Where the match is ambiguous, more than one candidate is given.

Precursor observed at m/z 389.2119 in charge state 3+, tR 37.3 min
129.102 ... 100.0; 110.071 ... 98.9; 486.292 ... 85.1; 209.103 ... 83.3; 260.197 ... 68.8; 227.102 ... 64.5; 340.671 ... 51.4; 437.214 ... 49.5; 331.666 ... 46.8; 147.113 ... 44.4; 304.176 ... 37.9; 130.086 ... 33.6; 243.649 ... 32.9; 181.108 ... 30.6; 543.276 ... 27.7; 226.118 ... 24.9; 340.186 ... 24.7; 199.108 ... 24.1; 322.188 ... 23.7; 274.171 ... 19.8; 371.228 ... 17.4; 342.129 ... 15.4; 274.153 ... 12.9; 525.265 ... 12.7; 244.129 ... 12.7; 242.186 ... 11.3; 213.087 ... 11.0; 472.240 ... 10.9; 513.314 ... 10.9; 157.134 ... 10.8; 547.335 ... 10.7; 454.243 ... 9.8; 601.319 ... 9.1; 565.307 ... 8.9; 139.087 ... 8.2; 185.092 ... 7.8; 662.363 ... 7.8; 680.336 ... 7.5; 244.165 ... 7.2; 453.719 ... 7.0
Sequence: HALDKDPELK (prob. 0.99)
Formula: C51H84N14O17; Monoisotopic mass: 1164.6139 Da; Precursor error: -0.0 ppm; Matched intensity: 87%; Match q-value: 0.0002; Precursor neutral mass: 1164.614 Da; Order taken from the database: H1-A2, P7-E8
Explained peaks: 147.113 [y1 +K], 260.197 [y2 +L], 486.292 [y4 +PE], 243.649 [y4^2], 601.319 [y5 +D], 209.103 [b2 +HA], 322.188 [b3 +L], 437.214 [b4 +D], 565.307 [b5 +K], 680.336 [b6 +D], 340.671 [b6^2], 453.719 [b8^2 +PE], 129.102 [y1-H2O], 130.086 [y1-NH3], 242.186 [y2-H2O], 371.228 [y3-H2O], 304.176 [b3-H2O], 274.153 [b5-H2O^2], 331.666 [b6-H2O^2], 181.108 [a2], 185.092 [int. DP-CO], 199.108 [int. PE-CO], 213.087 [int. DP], 227.102 [int. PE], 244.129 [int. DK], 340.186 [int. PEL], 342.129 [int. DPE], 472.240 [int. LDKD], 110.071 [Imm-H]

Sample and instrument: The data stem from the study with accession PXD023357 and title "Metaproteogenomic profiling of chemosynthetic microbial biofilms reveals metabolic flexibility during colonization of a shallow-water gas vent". Sample details: organism: microbial mat metagenome (Epsilon- and Gammaproteobacteria); material: filamentous microbial biofilm; setting: shallow-water marine gas vent, about 3 m depth; extract: total protein, Laemmli buffer and urea, in-gel trypsin digest; method: label-free nanoLC-MS/MS, C18, Q Exactive HF, data-dependent acquisition. Enzyme used for proteolysis: trypsin.